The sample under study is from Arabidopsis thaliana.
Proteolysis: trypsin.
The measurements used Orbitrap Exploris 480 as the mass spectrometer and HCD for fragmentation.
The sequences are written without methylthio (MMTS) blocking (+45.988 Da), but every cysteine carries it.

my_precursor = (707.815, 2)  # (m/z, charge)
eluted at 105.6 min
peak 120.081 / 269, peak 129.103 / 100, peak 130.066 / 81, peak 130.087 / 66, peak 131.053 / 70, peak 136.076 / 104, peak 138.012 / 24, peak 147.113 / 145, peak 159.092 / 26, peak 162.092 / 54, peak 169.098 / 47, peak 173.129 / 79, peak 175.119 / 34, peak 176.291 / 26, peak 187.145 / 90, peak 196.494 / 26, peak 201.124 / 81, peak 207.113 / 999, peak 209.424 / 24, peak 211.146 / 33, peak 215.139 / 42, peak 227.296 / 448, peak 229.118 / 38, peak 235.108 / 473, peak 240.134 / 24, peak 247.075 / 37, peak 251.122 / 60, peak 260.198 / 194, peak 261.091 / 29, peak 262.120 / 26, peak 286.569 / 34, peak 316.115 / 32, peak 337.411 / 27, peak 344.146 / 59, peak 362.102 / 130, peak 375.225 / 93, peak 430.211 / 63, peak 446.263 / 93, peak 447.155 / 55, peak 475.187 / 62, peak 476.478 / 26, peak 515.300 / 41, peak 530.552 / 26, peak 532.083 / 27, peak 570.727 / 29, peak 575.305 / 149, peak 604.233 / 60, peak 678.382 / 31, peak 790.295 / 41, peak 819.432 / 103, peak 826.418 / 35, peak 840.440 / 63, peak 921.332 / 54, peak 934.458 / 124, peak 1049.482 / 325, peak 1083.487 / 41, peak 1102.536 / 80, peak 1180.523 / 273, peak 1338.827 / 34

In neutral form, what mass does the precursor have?
With 1.00728 as the proton mass, (m/z − 1.00728) × 2 = 1413.615 Da.

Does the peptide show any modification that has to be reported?
The answer is no.

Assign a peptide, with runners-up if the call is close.
SFMDDLMEADIK
Estimated confidence: 0.99

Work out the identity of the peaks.
ion	m/z
y1	147.11
y2	260.20
y3	375.23
y4	446.26
y5	575.31
y7	819.43
y8	934.46
y9	1049.48
y10	1180.52
b2	235.11
y1-H2O	129.10
y1-NH3	130.09
a2	207.11
DL-CO internal	201.12
DL internal	229.12
MD internal	247.08
ME internal	261.09
EAD internal	316.12
DDL internal	344.15
MDD internal	362.10
MEAD internal	447.16
MDDL internal	475.19
imm F	120.08

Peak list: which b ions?
b2.